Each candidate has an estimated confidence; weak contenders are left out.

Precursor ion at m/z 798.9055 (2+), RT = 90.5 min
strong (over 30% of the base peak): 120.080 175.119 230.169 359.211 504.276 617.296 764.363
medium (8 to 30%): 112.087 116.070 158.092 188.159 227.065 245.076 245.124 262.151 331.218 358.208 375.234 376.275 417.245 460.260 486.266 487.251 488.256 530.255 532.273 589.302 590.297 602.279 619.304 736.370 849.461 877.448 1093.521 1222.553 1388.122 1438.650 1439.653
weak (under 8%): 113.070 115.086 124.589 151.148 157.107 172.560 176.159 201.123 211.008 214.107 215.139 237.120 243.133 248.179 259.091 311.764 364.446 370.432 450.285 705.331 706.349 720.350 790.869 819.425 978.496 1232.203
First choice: [TMT6plex]-EEEFLTN[Deamidated]ELSR
Confidence: 99%
Elemental formula: C66[13C]4H110N15[15N]O26; Error: +5.2 ppm; Explained intensity: 75%; Bond coverage: 10 of 10; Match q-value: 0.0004; Source protein: Coiled-coil domain-containing protein 6 (CCDC6, Q16204); Measured neutral mass: 1595.796 Da; Residues the ladder does not order: none
Assigned peaks:
175.119 → y1
262.151 → y2
375.234 → y3
504.276 → y4
619.304 → y5
720.350 → y6
359.211 → b1
488.256 → b2
617.296 → b3
764.363 → b4
877.448 → b5
978.496 → b6
1093.521 → b7
1222.553 → b8
157.107 → y1-H2O
158.092 → y1-NH3
245.124 → y2-NH3
358.208 → y3-NH3
486.266 → y4-H2O
487.251 → y4-NH3
602.279 → y5-NH3
331.218 → a1
460.260 → a2
589.302 → a3
736.370 → a4
201.123 → internal LS
215.139 → internal LT
227.065 → internal N[Deamidated]E-H2O
243.133 → internal EL
245.076 → internal N[Deamidated]E
259.091 → internal EE
112.087 → immonium R-NH3
120.080 → immonium F
230.169 → intact tag

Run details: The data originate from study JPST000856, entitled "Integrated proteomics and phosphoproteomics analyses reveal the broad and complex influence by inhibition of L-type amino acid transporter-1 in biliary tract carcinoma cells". Source organism: Homo sapiens. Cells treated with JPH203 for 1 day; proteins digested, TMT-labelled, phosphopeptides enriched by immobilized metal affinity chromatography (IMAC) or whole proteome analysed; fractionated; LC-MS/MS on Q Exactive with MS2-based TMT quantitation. Sample details: strain: KKU-100; material: biliary tract cancer cells; extract: whole proteome. Digestion protease: trypsin. Instrument of acquisition: Q Exactive.